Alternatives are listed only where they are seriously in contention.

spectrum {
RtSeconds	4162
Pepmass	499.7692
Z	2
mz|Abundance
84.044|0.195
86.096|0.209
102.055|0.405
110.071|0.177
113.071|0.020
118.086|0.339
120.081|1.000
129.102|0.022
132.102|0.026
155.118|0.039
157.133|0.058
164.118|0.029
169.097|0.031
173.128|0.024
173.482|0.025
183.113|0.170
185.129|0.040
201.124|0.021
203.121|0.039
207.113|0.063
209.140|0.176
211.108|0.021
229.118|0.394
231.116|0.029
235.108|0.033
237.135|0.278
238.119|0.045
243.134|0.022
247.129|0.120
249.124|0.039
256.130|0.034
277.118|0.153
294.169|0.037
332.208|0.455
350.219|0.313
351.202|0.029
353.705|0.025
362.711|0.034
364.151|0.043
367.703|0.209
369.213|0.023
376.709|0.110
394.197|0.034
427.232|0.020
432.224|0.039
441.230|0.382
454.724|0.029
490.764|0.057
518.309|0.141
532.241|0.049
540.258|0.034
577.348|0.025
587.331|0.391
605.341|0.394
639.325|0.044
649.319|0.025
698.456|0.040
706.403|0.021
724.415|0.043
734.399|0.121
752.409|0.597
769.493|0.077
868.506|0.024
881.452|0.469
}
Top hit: HVLPASFEV
Conf.: 99%
Molecular formula: C47H71N11O13; Calculated monoisotopic mass: 997.5233 Da; Precursor mass error: +0.6 ppm; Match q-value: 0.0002; Protein: ATP synthase subunit C lysine N-methyltransferase (ATPSCKMT, Q6P4H8); Residues: 20-28; Taxon: Homo sapiens; Order not fixed by the main ion series: H1-V2, P4-A5
Peaks accounted for: 118.086: y1 | 247.129: y2 | 394.197: y3 | 649.319: y6 | 237.135: b2 | 350.219: b3 | 518.309: b5 | 605.341: b6 | 752.409: b7 | 376.709: b7 2+ | 881.452: b8 | 441.230: b8 2+ | 229.118: y2-H2O | 332.208: b3-H2O | 587.331: b6-H2O | 294.169: b6-H2O 2+ | 734.399: b7-H2O | 367.703: b7-H2O 2+ | 432.224: b8-H2O 2+ | 209.140: a2 | 577.348: a6 | 724.415: a7 | 490.764: precursor-H2O 2+ | 169.097: int(PA) | 207.113: int(SF-CO) | 235.108: int(SF) | 238.119: int(PAS-H2O) | 249.124: int(FE-CO) | 256.130: int(PAS) | 277.118: int(FE) | 364.151: int(SFE) | 369.213: int(LPAS) | 532.241: int(PASFE) | 84.044: imm(E-H2O) | 86.096: imm(L/I) | 102.055: imm(E) | 110.071: imm(H) | 120.081: imm(F)

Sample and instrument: The analysed material came from Homo sapiens. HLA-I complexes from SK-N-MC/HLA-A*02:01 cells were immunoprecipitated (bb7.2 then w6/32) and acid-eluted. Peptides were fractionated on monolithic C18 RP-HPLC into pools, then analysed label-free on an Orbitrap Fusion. Conditions of this sample: run type: fraction series; strain: SK-N-MC expressing HLA-A*02:01; material: cells; health: Ewing sarcoma; treatment: interferon gamma; dose: 100 IU/mL; time: 24 h; extract: HLA class I peptides (bb7.2 immunoprecipitation); fraction: 2. No protease was added before measurement. Instrument: Orbitrap Fusion, HCD.